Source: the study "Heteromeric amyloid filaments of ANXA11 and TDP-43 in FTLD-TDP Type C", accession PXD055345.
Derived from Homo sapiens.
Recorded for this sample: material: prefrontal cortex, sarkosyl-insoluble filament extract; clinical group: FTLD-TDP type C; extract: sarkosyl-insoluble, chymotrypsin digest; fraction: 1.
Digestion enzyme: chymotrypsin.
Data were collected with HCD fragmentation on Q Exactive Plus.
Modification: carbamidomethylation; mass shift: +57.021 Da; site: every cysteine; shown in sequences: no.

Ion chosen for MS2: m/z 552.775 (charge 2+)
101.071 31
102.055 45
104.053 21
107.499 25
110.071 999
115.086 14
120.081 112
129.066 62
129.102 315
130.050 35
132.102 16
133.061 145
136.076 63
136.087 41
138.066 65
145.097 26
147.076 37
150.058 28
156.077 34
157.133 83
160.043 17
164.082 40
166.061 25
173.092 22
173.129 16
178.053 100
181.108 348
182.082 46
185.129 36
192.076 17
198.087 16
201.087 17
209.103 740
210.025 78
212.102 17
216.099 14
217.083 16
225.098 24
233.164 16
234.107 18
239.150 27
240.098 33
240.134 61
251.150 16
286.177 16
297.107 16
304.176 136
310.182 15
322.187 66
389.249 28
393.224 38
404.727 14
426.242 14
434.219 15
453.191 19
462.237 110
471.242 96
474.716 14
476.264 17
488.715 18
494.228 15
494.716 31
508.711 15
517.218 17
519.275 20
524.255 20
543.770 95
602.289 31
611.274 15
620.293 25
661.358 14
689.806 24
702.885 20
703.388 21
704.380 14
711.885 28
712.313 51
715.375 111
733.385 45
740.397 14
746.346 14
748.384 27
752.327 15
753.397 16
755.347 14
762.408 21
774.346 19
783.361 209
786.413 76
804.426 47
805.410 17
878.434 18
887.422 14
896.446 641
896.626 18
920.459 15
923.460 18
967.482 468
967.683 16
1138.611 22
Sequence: HALATRASDY
ID confidence: almost certain, 99%
Modified residues: none
Calculated mass: 1103.5360 Da
Share of listed intensity explained: 61%
Cleavages seen: 7 of 9
Precursor neutral mass: 1103.535 Da
Specificity: one end was not made by the enzyme
Stretches of unproven order: R6-S8
Peak labels: 110.071: imm H | 209.103: b2 | 896.446: y8 | 967.482: y9 | 181.108: a2 | 783.361: y7 | 304.176: b3-H2O | 462.237: b9++ | 543.770: precursor-H2O++ | 157.133: int. AL-CO | 322.187: b3 | 136.076: imm Y | 182.082: y1 | 393.224: b4 | 185.129: int. AL | 145.097: int. AT-CO | 173.092: int. AT | 878.434: y8-H2O | 923.460: b9 | 476.264: b5-H2O | 297.107: y2 | 286.177: int. LAT | 611.274: y5 | 404.727: b8++ | 704.380: b7-NH3